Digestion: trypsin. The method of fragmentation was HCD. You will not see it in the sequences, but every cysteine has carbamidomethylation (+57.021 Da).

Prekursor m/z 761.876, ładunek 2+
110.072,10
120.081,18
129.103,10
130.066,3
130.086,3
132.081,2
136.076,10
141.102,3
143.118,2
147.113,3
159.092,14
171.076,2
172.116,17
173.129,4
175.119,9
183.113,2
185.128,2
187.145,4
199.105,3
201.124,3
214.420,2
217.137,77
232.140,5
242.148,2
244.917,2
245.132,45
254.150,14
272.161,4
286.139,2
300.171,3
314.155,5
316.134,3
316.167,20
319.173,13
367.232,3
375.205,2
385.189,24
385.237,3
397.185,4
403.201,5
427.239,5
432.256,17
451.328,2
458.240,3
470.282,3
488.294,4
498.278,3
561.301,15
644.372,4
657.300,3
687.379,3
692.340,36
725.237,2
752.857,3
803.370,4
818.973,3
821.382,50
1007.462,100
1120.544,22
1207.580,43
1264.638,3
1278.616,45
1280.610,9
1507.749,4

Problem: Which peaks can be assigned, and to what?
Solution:
y1: 175.12
y2: 232.14
y3: 319.17
y4: 432.26
y5: 561.30
y6: 692.34
y7: 821.38
y8: 1007.46
y9: 1120.54
y10: 1207.58
y11: 1278.62
b2: 245.13
b3: 316.17
b4: 403.20
y7-H2O: 803.37
b4-H2O: 385.19
b5-H2O: 498.28
a2: 217.14
a4: 375.21
int SL-CO: 173.13
int SL-H2O: 183.11
int LA: 185.13
int SL: 201.12
int LAS-H2O: 254.15
int LAS: 272.16
int LW: 300.17
int ASLW: 458.24
imm(W): 159.09

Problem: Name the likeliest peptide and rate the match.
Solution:
1. MLASLWEMEISGR | 0.99

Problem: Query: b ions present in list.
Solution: b2, b3 and b4.

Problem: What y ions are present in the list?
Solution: y1, y2, y3, y4, y5, y6, y7, y8, y9, y10 and y11.

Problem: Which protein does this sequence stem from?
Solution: Inactive glycosyltransferase 25 family member 3 (CERCAM, Q5T4B2), residues 337 to 349.

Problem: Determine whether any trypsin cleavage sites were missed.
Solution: The peptide contains none.